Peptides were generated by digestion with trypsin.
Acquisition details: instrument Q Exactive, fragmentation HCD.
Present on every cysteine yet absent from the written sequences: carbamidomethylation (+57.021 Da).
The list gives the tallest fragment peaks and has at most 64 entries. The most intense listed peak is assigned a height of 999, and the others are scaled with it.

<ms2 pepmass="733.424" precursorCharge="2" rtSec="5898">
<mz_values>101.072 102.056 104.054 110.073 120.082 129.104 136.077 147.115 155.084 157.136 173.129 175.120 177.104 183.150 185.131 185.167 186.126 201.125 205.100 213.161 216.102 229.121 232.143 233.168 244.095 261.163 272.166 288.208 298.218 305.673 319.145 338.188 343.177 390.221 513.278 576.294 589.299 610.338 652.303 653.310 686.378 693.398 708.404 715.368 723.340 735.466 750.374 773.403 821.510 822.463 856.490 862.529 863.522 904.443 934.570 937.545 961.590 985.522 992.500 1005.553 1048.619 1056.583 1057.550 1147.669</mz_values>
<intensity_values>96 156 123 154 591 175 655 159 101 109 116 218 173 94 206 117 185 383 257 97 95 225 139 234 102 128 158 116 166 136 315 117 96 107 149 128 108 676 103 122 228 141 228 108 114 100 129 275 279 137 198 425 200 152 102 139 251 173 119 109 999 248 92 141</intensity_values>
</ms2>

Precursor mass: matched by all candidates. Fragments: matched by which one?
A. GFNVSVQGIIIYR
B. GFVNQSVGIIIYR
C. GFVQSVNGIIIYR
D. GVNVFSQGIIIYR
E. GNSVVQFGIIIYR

Option A: GFNVSVQGIIIYR.

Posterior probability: 99%
Ion assignments: y1 at 175.120, y2 at 338.188, y7 at 862.529, y8 at 961.590, y9 at 1048.619, y10 at 1147.669, b2 at 205.100, b3 at 319.145, a2 at 177.104, immonium Q at 101.072, immonium F at 120.082, immonium Y at 136.077